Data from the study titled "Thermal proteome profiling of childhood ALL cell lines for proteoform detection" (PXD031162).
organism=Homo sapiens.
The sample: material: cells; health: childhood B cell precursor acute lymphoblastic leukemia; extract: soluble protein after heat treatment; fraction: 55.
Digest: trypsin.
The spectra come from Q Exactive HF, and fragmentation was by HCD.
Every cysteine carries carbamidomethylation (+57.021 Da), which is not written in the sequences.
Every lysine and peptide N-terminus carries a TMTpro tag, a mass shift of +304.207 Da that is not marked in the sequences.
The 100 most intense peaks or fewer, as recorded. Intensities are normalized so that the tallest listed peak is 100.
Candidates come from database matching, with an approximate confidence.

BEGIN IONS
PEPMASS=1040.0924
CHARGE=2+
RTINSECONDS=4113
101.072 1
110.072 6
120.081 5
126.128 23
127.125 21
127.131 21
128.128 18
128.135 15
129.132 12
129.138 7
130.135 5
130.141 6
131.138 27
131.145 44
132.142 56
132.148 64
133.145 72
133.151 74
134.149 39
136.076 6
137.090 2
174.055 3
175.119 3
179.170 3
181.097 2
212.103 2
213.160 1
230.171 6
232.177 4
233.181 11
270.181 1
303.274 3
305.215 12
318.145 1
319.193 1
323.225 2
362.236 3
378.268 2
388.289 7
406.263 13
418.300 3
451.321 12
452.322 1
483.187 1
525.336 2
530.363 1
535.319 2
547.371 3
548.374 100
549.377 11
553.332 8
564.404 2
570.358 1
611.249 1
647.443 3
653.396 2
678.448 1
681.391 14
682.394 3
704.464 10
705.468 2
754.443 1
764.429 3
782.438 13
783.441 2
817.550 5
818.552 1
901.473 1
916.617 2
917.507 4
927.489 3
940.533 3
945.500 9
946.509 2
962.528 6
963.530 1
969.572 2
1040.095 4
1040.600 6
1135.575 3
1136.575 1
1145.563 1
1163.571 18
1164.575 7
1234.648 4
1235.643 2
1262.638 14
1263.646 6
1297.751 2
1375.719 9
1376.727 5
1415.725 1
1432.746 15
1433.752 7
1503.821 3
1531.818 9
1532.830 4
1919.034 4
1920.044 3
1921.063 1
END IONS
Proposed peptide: TFQTYW(+31.99)VLGVPK
Confidence: 0.90
Alternatives: none found
Elemental formula: C87[13C]14H153N17[15N]4O25
Explained intensity: 91%
Cleavages seen: 11 of 11
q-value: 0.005
Species: Homo sapiens
Precursor neutral mass: 2078.170 Da
Residues whose order the peaks leave open: none
Peaks accounted for: 548.374 [y2], 133.151 [reporter ion], 133.145 [reporter ion], 132.148 [reporter ion], 132.142 [reporter ion], 131.145 [reporter ion], 134.149 [reporter ion], 131.138 [reporter ion], 126.128 [reporter ion], 127.125 [reporter ion], 127.131 [reporter ion], 1163.571 [b6], 128.128 [reporter ion], 128.135 [reporter ion], 1432.746 [b9], 1262.638 [b7], 681.391 [b3], 782.438 [b4], 406.263 [b1], 129.132 [reporter ion], 451.321 [y1], 305.215 [cleaved tag], 549.377 [y2 M+1], 704.464 [y4], 1375.719 [b8], 1531.818 [b10], 945.500 [b5], 553.332 [b2], 1164.575 [b6 M+1], 129.138 [reporter ion], 1433.752 [b9 M+1], 130.141 [reporter ion], 1040.600 [precursor^2 M+1], 1263.646 [b7 M+1], 136.076 [imm Y], 120.081 [imm F], 1376.727 [b8 M+1], 817.550 [y5], 130.135 [reporter ion], 1040.095 [precursor^2], 1234.648 [a7], 1532.830 [b10 M+1], 917.507 [a5], 647.443 [y3], 1135.575 [a6], 682.394 [b3 M+1], 764.429 [b4-H2O], 927.489 [b5-H2O], 1503.821 [a10], 653.396 [a3], 378.268 [a1], 946.509 [b5 M+1], 525.336 [a2], 783.441 [b4 M+1], 535.319 [b2-H2O], 1297.751 [y8], 1235.643 [a7 M+1], 705.468 [y4 M+1], 916.617 [y6], 452.322 [y1 M+1], 530.363 [y2-H2O], 213.160 [int. VL], 101.072 [imm Q], 818.552 [y5 M+1], 1136.575 [a6 M+1], 318.145 [int. W(+31.99)V], 1145.563 [b6-H2O], 483.187 [int. TYW(+31.99)], 270.181 [int. VLG], 754.443 [a4], 611.249 [int. QTYW(+31.99)], 1415.725 [b9-NH3]